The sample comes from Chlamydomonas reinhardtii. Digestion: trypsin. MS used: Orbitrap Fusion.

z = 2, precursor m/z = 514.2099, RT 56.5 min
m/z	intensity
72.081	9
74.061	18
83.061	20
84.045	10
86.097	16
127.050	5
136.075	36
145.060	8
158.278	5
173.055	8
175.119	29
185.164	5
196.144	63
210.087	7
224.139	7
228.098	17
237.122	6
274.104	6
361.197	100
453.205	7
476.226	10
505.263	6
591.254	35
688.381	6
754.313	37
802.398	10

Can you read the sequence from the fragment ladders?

The uncharged mass of the precursor at m/z 514.2099 (2+) is 1026.405 Da.

Reading from the C-terminal end, the y series starts at water plus a proton (19.018):
y1 175.119: +156.101 = R
y2 361.197: +186.078 = W
y3 476.226: +115.029 = D
y4 591.254: +115.028 = D
y5 754.313: +163.059 = Y
Mass difference, last y ion to MH+: 273.10 = a gap that could be C(+57.02) + L/I, or S + W

b fragments, read from the N-terminus, starting with one proton (1.007):
b2 173.055: +172.048 = a gap that could be D + G
b3 274.104: +101.049 = T

Reading, N- to C-terminus: [172.048]TYDDWR (unresolved stretches are given as masses).

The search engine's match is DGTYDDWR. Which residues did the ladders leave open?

DG accounts for the 172.048 gap (calc. 172.048).
Total: 1026.404 Da calculated, 1026.405 Da from the precursor.

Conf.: 0.99
Matched peaks: 175.119: y1, 361.197: y2, 476.226: y3, 591.254: y4, 754.313: y5, 173.055: b2, 274.104: b3, 145.060: a2, 74.061: immonium T, 136.075: immonium Y